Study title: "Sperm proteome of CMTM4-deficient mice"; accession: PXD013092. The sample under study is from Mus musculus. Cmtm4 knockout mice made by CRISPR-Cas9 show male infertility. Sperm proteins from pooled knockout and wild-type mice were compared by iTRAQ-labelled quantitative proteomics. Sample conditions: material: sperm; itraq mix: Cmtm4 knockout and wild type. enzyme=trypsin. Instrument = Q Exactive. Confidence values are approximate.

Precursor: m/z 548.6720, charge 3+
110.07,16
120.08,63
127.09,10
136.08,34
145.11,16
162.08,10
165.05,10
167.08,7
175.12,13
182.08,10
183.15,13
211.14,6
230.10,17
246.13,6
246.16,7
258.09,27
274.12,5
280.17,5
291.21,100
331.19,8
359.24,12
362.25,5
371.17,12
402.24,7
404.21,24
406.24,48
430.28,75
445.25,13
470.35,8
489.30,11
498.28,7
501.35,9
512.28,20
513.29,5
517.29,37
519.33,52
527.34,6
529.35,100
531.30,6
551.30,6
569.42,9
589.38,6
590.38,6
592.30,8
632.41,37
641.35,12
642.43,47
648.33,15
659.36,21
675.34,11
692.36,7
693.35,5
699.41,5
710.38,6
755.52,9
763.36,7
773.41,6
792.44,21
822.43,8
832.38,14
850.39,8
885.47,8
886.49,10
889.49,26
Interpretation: (itraq4)-TIAVLLPC(cam)LLDK(itraq4) (very strong)
Modifications: an iTRAQ 4-plex tag on the N-terminus, carbamidomethylation on C8 and an iTRAQ 4-plex tag on K12 | Chemical formula: C70[13C]6H134N16[15N]2O19S | Monoisotopic mass: 1642.9935 Da | Precursor neutral mass: 1642.994 Da | Residues the ladder does not order: none
Matched peaks:
  145.11 intact tag
  183.15 int(LP-CO)
  211.14 int(LP)
  230.10 int(PC(cam)-CO)
  246.13 int(C(cam)L-CO)
  246.16 b1
  258.09 int(PC(cam))
  274.12 int(C(cam)L)
  291.21 y1
  359.24 b2
  371.17 int(LPC(cam))
  406.24 y2
  430.28 b3
  445.25 y6 2+
  501.35 a4
  519.33 y3
  529.35 b4
  632.41 y4
  642.43 b5
  755.52 b6
  792.44 y5
  889.49 y6